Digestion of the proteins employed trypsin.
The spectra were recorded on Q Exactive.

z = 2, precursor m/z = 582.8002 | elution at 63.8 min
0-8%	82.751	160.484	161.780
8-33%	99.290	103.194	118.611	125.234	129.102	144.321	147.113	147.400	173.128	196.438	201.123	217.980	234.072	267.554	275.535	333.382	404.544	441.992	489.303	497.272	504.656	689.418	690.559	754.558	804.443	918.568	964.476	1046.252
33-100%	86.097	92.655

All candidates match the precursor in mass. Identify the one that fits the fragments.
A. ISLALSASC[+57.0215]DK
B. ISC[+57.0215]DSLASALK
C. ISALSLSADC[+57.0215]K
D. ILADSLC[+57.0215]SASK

Option B: ISC[+57.0215]DSLASALK.

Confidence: very strong
Interpreted peaks: [(86.10, "L/I immonium"), (173.13, "a(2)"), (804.44, "y(8)"), (489.30, "y(5)"), (201.12, "b(2)"), (689.42, "y(7)"), (129.10, "y(1)-H2O"), (147.11, "y(1)"), (964.48, "y(9)")]